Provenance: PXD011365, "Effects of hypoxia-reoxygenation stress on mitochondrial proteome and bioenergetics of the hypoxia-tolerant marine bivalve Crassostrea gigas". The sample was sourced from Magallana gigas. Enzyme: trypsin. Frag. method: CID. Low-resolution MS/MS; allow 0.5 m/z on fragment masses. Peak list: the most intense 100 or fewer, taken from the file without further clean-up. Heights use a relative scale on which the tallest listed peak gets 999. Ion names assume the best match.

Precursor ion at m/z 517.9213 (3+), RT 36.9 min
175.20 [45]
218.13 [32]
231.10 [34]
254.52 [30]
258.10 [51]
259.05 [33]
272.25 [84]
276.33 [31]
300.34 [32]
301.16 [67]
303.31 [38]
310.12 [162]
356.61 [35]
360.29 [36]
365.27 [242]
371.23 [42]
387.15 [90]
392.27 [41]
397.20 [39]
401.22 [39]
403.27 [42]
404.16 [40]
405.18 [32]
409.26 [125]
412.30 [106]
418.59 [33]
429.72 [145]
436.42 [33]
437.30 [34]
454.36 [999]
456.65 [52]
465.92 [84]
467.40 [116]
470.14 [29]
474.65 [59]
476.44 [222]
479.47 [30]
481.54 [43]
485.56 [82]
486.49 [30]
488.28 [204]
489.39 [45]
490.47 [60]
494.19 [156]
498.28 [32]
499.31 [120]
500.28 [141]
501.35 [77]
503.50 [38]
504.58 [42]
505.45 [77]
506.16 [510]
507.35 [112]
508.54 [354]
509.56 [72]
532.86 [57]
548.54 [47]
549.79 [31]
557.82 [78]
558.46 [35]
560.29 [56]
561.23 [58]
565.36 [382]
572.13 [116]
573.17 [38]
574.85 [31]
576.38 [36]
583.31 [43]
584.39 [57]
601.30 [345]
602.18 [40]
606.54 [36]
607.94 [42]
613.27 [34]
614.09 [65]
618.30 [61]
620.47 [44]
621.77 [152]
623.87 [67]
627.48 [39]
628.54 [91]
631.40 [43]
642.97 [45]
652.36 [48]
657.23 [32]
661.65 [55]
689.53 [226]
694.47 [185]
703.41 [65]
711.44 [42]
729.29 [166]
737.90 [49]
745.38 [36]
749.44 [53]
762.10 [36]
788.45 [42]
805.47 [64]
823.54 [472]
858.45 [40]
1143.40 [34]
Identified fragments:
b2	231.10
y2	310.12
b3	360.29
b6^2	365.27
y3	409.26
y7^2	412.30
b7^2	429.72
y8-H2O^2	467.40
y8^2	476.44
b8-H2O^2	485.56
b4	488.28
b4 M+1	489.39
b8^2	494.19
y4	508.54
y4 M+1	509.56
y5	565.36
b10^2	572.13
b5-H2O	583.31
b5	601.30
b5 M+1	602.18
b11^2	621.77
y6	694.47
b6	729.29
y7	823.54
b7	858.45
b10	1143.40
Proposed sequence: TEEQLQEEGVVYK
Confidence in the match: high, 99%
Calculated monoisotopic mass: 1550.7464 Da
Precursor error: -2.8 ppm
Share of listed intensity explained: 43%
Bonds covered: 10 of 12
Order not fixed by the main ion series: T1-E2, Y12-K13